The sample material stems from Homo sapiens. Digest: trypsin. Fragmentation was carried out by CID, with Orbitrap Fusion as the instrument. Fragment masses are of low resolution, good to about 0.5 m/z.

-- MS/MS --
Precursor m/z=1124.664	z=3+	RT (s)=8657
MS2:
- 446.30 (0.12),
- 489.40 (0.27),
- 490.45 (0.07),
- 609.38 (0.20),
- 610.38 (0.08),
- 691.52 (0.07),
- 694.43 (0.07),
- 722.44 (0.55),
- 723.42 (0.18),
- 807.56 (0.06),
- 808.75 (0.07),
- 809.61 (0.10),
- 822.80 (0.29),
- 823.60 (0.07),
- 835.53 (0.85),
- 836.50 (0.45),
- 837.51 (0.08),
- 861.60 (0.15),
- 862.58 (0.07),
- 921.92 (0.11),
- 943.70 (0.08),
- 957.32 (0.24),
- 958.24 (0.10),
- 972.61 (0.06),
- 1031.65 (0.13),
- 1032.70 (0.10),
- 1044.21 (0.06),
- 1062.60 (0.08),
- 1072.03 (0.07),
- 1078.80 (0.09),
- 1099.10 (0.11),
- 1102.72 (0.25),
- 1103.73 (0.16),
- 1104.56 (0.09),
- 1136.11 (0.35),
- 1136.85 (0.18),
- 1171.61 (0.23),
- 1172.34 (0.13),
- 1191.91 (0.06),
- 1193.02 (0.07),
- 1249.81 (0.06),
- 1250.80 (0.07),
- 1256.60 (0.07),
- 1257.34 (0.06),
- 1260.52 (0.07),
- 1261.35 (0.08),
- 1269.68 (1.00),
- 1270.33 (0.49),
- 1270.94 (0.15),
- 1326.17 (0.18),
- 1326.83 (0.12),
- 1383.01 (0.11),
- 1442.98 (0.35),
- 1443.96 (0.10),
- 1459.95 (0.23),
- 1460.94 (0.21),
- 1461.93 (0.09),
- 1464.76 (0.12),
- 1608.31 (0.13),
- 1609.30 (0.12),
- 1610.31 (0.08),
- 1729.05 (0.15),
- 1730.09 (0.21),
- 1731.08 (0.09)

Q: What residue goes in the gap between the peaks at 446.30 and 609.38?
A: gap=163.08; residue=tyrosine (Y); residue mass=163.06

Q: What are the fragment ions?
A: 489.40 y2 +LK[TMT6plex], 691.52 y4 +SD, 861.60 y6 +GL, 1249.81 y9 +FLQ, 1459.95 y11 +PI, 1729.05 y14 +PTA, 1269.68 y20 2+, 1326.17 y21 2+ +L, 446.30 b2 +[TMT6plex]-SE, 609.38 b3 +Y, 722.44 b4 +L, 835.53 b5 +L, 1031.65 b7 +PV, 822.80 b11 2+, 957.32 b14 2+ +PTA, 1062.60 b16 2+ +PI, 1256.60 b19 2+ +FLQ, 972.61 y7-NH3, 1260.52 y20-H2O 2+, 694.43 a4, 921.92 b13 2+ or y22 3+, 1102.72 y8 or b8, 1136.11 y17 2+ or b17 2+, 490.45 y2 13C, 610.38 b3 13C, 723.42 b4 13C, 836.50 b5 13C, 862.58 y6 13C, 1032.70 b7 13C, 1460.94 y11 13C

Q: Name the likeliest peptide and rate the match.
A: [TMT6plex]-SEYLLPVAPSK[TMT6plex]PTAPIFLQGLSDLK[TMT6plex]
Match confidence: secure

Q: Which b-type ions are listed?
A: b2, b3, b4, b5, b7, b11, b14, b16 and b19.

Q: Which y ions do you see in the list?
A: y2, y4, y6, y9, y11, y14, y20 and y21.